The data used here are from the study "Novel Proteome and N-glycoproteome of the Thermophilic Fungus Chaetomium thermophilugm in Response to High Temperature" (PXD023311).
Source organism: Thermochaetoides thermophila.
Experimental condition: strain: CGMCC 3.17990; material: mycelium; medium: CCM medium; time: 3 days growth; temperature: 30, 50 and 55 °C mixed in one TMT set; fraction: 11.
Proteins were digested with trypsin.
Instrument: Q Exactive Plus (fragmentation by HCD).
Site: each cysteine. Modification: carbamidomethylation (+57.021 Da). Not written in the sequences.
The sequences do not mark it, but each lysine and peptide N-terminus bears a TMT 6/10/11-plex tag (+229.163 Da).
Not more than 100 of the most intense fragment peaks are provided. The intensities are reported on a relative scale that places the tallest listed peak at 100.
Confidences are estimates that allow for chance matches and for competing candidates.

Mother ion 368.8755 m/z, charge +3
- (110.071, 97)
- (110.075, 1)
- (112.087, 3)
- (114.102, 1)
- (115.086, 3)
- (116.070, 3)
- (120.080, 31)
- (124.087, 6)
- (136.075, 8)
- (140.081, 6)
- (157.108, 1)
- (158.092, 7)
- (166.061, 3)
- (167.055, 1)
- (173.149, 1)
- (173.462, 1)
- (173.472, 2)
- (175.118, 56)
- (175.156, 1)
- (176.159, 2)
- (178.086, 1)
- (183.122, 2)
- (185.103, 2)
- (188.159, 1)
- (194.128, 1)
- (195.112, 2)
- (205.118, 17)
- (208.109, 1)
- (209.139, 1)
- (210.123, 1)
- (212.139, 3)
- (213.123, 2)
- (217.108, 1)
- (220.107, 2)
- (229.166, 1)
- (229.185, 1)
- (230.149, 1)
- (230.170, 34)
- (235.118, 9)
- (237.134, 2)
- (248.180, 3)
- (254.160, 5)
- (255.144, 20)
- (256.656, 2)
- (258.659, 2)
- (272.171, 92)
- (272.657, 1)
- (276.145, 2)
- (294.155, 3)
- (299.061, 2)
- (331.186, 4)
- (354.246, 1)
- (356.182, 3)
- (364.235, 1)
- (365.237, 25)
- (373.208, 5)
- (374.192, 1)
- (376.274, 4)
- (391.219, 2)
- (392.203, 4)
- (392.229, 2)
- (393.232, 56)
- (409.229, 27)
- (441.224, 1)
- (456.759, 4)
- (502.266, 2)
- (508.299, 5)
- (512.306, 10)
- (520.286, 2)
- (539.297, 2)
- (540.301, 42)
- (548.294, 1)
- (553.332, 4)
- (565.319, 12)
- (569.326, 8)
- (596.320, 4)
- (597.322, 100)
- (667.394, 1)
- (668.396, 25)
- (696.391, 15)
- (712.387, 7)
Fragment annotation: y1 +R 175.118; y2 +P 272.171; y3 +H 409.229; y3^2 205.118; y4 +V 508.299; y5 +G 565.319; y6 +F 712.387; b1 +Y 393.232; b2 +F 540.301; b3 +G 597.322; b4 +V 696.391; y1-H2O 157.108; y1-NH3 158.092; y2-H2O 254.160; y2-NH3 255.144; y3-H2O 391.219; y3-NH3 392.203; y5-NH3 548.294; a1 365.237; a2 512.306; a3 569.326; a4 668.396; internal VH-CO 209.139; internal HP 235.118; internal VH 237.134; internal GVH 294.155; internal FGVH 441.224; H immonium 110.071; R-NH3 immonium 112.087; F immonium 120.080; Y immonium 136.075; tag ion 230.170
Best candidate: YFGVHPR, 0.99
Mods: only the fixed ones | Calculated monoisotopic mass: 1103.6079 Da | Cleavages seen: 6 of 6 | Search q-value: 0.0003 | Protein's organism: Chaetomium thermophilum | Observed mass: 1103.605 Da